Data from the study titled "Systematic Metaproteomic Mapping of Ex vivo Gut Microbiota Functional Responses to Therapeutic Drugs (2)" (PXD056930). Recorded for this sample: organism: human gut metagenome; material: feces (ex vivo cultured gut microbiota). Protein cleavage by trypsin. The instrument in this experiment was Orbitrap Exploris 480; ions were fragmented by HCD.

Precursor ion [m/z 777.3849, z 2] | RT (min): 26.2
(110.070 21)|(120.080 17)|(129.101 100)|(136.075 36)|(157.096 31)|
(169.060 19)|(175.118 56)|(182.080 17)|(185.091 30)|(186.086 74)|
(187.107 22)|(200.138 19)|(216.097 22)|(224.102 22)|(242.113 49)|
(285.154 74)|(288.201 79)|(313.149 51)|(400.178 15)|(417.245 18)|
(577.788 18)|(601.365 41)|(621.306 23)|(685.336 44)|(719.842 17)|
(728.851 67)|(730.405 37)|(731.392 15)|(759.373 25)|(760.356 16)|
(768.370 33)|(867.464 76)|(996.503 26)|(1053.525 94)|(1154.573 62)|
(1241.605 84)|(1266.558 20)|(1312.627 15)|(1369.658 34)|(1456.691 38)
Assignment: PSGASTGEHEALELR
Assignment confidence: very strong
Modified residues: none; Chemical formula: C64H104N20O25; Precursor mass error: +4.6 ppm; Share of listed intensity explained: 76%; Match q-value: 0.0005; Observed mass: 1552.755 Da; Specificity: one end was not made by the enzyme; Residues whose order the peaks leave open: A11-L12
Assigned peaks: 1053.525 is y9; 1241.605 is y11; 288.201 is y2; 867.464 is y7; 285.154 is a4; 728.851 is y14^2+; 1154.573 is y10; 175.118 is y1; 313.149 is b4; 242.113 is b3; 685.336 is y13^2+; 601.365 is y5; 1456.691 is y14; 730.405 is y6; 1369.658 is y13; 768.370 is prec-H2O^2+; 157.096 is a2; 185.091 is b2; 996.503 is y8; 621.306 is y11^2+; 216.097 is int(SGA); 224.102 is b3-H2O; 110.070 is immonium H; 1266.558 is b13; 577.788 is y10^2+; 417.245 is y3; 719.842 is y14-H2O^2+; 400.178 is b5